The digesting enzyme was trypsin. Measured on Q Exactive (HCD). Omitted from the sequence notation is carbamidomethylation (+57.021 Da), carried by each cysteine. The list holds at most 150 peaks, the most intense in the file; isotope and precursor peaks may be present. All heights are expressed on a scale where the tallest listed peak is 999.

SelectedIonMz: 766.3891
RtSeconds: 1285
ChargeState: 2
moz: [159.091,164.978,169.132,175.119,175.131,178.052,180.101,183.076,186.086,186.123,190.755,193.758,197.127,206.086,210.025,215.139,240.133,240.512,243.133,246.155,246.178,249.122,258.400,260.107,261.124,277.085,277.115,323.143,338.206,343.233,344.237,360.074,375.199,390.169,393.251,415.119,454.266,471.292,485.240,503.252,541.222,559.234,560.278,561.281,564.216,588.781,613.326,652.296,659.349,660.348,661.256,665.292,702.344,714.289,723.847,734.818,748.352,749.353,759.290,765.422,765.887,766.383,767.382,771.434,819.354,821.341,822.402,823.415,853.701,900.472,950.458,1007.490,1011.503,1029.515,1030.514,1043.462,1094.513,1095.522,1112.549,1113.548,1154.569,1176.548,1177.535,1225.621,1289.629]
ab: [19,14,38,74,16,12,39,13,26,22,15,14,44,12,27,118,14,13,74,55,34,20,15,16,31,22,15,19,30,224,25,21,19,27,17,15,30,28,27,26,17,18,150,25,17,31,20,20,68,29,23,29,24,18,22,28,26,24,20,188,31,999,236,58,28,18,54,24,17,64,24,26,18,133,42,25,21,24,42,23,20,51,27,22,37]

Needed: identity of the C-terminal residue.
K = lysine.

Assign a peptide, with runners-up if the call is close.
- EILM[+15.9949]EESNVQPVK - very high

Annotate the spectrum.
246.178	y2+
343.233	y3+
471.292	y4+
771.434	y7+
900.472	y8+
1029.515	y9+
1176.548	y10+
588.781	y10++
1289.629	y11+
243.133	b2+
503.252	b4+
454.266	y4-NH3+
1011.503	y9-H2O+
1112.549	y10-CH4SO+
338.206	b3-H2O+
485.240	b4-H2O+
1043.462	b9-H2O+
215.139	a2+
766.383	prec++
390.169	int LM[+15.9949]E
344.237	y3+ 13C
1030.514	y9+ 13C
1113.548	y10-CH4SO+ 13C

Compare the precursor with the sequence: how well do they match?
Error +2.4 ppm vs. calculated m/z 766.3873.

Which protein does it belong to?
Serine/threonine-protein phosphatase PP2A catalytic subunit (Q9XGH7, Nicotiana tabacum), residues 40 to 52; the same sequence is also encoded elsewhere (other genes: 5).

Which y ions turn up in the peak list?
y2, y3, y4, y7, y8, y9, y10 and y11.